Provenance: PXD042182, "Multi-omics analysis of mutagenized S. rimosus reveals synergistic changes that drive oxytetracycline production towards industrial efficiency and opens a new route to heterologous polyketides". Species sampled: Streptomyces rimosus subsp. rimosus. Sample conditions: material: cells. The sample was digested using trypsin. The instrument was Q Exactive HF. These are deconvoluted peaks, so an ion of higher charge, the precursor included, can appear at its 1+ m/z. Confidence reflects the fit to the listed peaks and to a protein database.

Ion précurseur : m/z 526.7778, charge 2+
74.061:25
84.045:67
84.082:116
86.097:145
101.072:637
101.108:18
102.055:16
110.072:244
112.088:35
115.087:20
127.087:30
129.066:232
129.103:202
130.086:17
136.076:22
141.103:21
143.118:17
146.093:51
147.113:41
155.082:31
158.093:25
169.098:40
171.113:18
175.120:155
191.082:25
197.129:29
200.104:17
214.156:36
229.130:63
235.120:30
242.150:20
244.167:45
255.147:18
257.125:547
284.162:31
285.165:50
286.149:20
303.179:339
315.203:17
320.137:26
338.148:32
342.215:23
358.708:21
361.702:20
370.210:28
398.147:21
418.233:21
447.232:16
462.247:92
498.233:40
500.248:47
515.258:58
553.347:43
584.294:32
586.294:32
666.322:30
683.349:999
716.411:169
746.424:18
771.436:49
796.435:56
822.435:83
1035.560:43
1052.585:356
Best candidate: GAQIPAPDQR
Chance of being right: 0.99
Modified residues: none; Molecular formula: C44H73N15O15; Monoisotopic mass: 1051.5411 Da; Precursor mass error: -0.0 ppm; Matched intensity: 62%; Cleavages seen: 7 of 9; Protein match: NADH-quinone oxidoreductase subunit C (nuoC1, A0ABY3Z4Q6); Location: 258-267; Taxon: Streptomyces rimosus
Fragment matches: 84.05 -> Imm-Q-17, 86.10 -> Imm-L/I, 101.07 -> a2, 112.09 -> Imm-R-17, 129.07 -> b2, 141.10 -> int PA-28, 158.09 -> y1-17, 169.10 -> int PA, 175.12 -> y1, 200.10 -> int AQ, 214.16 -> int QI-28, 229.13 -> a3, 242.15 -> int QI, 257.13 -> b3, 286.15 -> y2-17, 303.18 -> y2, 342.22 -> a4, 370.21 -> b4, 498.23 -> y4-17, 515.26 -> y4, 586.29 -> y5, 666.32 -> y6-17, 683.35 -> y6, 796.44 -> y7